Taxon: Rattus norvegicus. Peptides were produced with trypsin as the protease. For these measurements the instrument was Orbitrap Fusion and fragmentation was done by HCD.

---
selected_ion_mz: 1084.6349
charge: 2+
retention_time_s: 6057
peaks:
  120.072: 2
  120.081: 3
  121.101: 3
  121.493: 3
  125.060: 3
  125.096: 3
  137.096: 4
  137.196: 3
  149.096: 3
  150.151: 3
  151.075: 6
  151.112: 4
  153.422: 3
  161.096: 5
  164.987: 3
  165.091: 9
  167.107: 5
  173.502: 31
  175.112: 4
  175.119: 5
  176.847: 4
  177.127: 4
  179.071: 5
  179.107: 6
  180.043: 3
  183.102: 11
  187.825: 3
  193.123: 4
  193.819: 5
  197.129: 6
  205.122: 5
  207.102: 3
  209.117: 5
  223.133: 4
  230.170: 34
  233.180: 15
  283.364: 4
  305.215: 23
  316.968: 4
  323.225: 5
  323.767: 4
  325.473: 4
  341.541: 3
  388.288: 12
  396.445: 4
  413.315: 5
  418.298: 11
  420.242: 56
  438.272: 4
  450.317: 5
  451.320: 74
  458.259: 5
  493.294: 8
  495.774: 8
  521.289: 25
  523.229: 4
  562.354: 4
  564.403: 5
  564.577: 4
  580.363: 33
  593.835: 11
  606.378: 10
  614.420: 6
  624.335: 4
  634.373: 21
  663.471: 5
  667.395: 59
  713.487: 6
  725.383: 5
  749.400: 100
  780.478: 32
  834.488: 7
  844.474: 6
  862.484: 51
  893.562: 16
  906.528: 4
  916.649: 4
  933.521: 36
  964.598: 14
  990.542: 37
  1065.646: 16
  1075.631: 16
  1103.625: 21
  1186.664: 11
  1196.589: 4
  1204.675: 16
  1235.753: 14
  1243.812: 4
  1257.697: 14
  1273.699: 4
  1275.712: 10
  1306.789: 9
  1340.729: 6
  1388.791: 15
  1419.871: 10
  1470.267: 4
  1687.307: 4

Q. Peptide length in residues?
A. Number of residues: 15.

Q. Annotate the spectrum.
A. b4 = 749.40; y1 = 451.32; y3 = 667.40; b1 = 420.24; b5 = 862.48; b7 = 990.54; b6 = 933.52; y2 = 580.36; y4 = 780.48; b2 = 521.29; intact tag = 305.22; b8 = 1103.63; b3 = 634.37; b9 = 1204.68; y7 = 1065.65; y5 = 893.56; prec-H2O++ = 1075.63; b11 = 1388.79; y6 = 964.60; y9 = 1235.75; b10-H2O = 1257.70; b9-H2O = 1186.66; b10 = 1275.71; a3 = 606.38; y11 = 1419.87; y10 = 1306.79; a2 = 493.29; a5 = 834.49; b5-H2O = 844.47; y2-H2O = 562.35

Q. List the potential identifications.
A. (tmtpro)-DTLDLAGLTALLSEK(tmtpro) (confidence 0.99)

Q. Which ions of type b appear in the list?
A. b1, b2, b3, b4, b5, b6, b7, b8, b9, b10 and b11.

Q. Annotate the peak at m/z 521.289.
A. m/z 521.289: b2, the first 2 residues (DT), charge 1+.

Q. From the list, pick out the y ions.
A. y1, y2, y3, y4, y5, y6, y7, y9, y10 and y11.

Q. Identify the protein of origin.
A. CST complex subunit STN1 (Stn1, Q6AYD2), residues 207 to 221.